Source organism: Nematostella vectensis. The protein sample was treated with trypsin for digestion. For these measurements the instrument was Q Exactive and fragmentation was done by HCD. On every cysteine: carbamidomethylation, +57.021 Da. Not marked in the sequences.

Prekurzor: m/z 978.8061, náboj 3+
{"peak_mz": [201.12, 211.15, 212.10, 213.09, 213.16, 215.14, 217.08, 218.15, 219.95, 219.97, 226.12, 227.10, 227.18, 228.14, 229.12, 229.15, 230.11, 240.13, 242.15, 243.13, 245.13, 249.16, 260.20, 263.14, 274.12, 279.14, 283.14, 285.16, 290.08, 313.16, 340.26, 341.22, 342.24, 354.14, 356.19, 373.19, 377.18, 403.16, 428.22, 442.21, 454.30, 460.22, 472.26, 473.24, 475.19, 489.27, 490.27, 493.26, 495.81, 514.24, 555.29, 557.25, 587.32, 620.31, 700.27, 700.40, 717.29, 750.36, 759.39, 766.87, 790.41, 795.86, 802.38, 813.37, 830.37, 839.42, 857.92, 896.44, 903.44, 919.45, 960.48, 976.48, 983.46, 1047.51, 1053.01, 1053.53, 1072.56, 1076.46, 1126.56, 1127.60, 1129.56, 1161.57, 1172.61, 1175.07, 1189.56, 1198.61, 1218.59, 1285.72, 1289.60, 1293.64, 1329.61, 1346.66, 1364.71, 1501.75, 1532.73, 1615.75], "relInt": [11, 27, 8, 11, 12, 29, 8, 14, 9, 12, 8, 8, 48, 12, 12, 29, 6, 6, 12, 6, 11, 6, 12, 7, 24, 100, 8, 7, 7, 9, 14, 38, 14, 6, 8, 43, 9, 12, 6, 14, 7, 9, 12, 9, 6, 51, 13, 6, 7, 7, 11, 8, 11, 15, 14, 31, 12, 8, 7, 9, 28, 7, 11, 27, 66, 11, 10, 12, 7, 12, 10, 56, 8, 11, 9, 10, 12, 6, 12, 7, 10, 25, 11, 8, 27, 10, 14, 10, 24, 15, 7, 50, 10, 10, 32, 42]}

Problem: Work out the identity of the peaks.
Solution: 830.37 = b7, 976.48 = y9, 1346.66 = y14, 373.19 = int(PFQ), 1532.73 = y15, 790.41 = y7, 1161.57 = y11, 274.12 = b2, 1289.60 = b11, 620.31 = y5, 218.15 = y2, 1218.59 = y12, 700.27 = b6-NH3, 403.16 = b3, 919.45 = y8, 472.26 = int(NIPF), 717.29 = b6, 201.12 = y2-NH3, 802.38 = a7, 1047.51 = y10, 857.92 = y17-H2O(2+), 766.87 = y15(2+), 460.22 = int(PFQS), 1053.01 = y20(2+), 1329.61 = y14-NH3, 428.22 = int(AENI)

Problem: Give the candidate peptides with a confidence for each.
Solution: ICEAENIPFQSIWGAGNAGEGICELAK (prob. 0.99)